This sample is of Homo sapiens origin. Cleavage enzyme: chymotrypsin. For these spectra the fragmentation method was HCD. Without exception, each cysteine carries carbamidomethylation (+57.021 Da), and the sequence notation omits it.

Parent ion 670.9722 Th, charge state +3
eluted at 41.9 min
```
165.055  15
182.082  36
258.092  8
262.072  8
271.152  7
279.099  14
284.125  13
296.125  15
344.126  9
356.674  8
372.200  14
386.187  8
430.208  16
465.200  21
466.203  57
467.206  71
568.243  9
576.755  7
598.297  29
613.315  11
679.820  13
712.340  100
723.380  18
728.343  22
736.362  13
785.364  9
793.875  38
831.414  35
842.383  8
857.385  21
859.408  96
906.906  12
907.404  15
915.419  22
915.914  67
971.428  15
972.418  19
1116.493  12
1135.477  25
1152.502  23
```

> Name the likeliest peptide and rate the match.
NRTPENFPCKNLDENY, high, 99%

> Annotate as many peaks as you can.
182.082 y1; 296.125 y2; 1152.502 y9; 576.755 y9++; 271.152 b2; 372.200 b3; 598.297 b5; 712.340 b6; 356.674 b6++; 859.408 b7; 430.208 b7++; 1116.493 b9; 679.820 b11++; 736.362 b12++; 793.875 b13++; 915.419 b15++; 279.099 y2-NH3; 1135.477 y9-NH3; 568.243 y9-NH3++; 842.383 b7-NH3; 785.364 b13-NH3++; 906.906 b15-NH3++; 831.414 a7; 258.092 int(PC); 386.187 int(PCK); 613.315 int(PCKNL); 728.343 int(PCKNLD); 907.404 b15-NH3++ M+1

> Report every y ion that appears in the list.
y1, y2 and y9.